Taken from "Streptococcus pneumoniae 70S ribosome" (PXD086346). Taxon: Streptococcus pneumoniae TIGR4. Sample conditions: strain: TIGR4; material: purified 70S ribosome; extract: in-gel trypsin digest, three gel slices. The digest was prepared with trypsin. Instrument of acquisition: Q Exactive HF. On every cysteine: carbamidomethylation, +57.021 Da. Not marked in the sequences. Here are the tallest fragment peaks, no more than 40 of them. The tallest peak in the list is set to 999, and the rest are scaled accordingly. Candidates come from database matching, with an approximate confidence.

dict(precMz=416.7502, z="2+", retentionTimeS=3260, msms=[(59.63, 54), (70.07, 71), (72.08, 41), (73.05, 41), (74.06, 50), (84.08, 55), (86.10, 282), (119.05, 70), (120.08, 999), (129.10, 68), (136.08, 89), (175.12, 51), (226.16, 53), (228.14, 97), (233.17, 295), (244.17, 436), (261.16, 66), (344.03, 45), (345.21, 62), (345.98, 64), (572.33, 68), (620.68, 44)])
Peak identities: Imm-P (70.07) | Imm-K-NH3 (84.08) | Imm-L/I (86.10) | Imm-F (120.08) | y1-H2O (129.10) | y2-H2O (226.16) | LN internal (228.14) | a2 (233.17) | y2 (244.17) | b2 (261.16) | y3 (345.21)
Candidate: FLNITPK (confidence 80%)
Measured neutral mass: 831.486 Da